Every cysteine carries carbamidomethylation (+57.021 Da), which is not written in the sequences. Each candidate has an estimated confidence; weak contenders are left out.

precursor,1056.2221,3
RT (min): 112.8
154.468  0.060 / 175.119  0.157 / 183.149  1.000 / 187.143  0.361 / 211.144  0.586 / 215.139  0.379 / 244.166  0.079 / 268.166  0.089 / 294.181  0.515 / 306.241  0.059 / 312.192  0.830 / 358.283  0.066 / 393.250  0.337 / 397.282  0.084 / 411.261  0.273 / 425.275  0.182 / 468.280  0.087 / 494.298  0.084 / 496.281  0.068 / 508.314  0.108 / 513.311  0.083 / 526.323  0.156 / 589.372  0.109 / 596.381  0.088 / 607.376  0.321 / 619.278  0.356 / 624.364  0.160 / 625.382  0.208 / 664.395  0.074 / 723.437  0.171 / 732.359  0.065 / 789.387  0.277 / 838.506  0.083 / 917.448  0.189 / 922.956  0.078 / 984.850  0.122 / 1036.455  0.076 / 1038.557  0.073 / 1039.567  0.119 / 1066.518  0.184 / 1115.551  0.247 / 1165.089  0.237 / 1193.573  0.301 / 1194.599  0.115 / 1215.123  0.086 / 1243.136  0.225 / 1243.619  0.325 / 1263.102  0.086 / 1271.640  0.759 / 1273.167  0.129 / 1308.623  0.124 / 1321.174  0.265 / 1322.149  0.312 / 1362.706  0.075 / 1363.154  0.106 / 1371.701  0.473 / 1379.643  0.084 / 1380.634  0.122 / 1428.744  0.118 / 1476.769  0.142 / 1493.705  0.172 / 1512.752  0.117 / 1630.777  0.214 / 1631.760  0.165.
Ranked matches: {"LTPITVGGVVVTNATLHNADYIQGIGNSGER": "very strong"}
Molecular formula: C137H224N40O46; Monoisotopic mass: 3165.6418 Da; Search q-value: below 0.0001
Annotation: y1 at 175.119; PI-CO internal at 183.149; a2 at 187.143; PI internal at 211.144; b2 at 215.139; b3-H2O at 294.181; b3 at 312.192; a4 at 397.282; PITV internal at 411.261; b4 at 425.275; PITVG internal at 468.280; b5-H2O at 508.314; b5 at 526.323; b6-H2O at 607.376; y6 at 619.278; b6 at 625.382; b7-H2O at 664.395; y7 at 732.359; y8 at 789.387; b9 at 838.506; y9 at 917.448; y17++ at 922.956; y29+++ at 984.850; y21++ at 1115.551; y22++ at 1165.089; y11 at 1193.573; y24++ at 1243.136; y25-NH3++ at 1263.102; y25++ at 1271.640; y12 at 1308.623; y26++ at 1321.174; y27-H2O++ at 1362.706; y27-NH3++ at 1363.154; y27++ at 1371.701; y13 at 1379.643; y29++ at 1476.769; y14 at 1493.705; y15 at 1630.777

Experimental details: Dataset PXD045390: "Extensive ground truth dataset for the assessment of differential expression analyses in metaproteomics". Cleavage enzyme: trypsin. Fragmentation: HCD; instrument: Orbitrap Exploris 480.